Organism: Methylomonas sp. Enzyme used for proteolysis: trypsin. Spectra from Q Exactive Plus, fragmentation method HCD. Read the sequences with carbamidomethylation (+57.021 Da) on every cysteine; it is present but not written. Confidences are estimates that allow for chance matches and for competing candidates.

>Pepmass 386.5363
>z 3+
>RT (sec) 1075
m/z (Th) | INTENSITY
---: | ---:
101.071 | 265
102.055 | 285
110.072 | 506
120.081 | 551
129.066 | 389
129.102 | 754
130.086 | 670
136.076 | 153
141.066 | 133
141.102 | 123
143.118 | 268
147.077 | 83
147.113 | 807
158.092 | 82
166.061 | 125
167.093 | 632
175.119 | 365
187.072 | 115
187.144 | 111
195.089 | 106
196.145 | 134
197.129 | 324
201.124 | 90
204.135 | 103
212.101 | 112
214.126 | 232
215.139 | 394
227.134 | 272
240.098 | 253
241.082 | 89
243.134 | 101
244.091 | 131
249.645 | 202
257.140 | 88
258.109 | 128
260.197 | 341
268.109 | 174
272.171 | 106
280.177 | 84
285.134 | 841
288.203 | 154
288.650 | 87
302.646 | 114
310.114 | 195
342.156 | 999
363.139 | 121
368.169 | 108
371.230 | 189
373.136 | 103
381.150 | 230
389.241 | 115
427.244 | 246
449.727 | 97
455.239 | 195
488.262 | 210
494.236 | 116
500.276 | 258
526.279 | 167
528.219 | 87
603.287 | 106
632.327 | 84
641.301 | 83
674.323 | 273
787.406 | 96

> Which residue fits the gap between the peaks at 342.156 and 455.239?
The spacing of 113.083 matches leucine or isoleucine (L/I), whose residue mass is 113.084.

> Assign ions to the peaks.
342.156 → b3
285.134 → b2
147.113 → y1
129.102 → y1-H2O
130.086 → y1-NH3
120.081 → imm(F)
110.072 → imm(H)
260.197 → y2
102.055 → imm(E)
101.071 → imm(Q)
500.276 → y4-NH3
427.244 → a4
455.239 → b4
371.230 → y3-H2O
526.279 → b5
389.241 → y3
373.136 → internal DQE
257.140 → a2
632.327 → y5
641.301 → b6

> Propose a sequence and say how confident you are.
FHGIADQEIK (confident, 99%)

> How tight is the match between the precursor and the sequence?
Theoretical m/z = 386.5365, thus error = -0.5 ppm.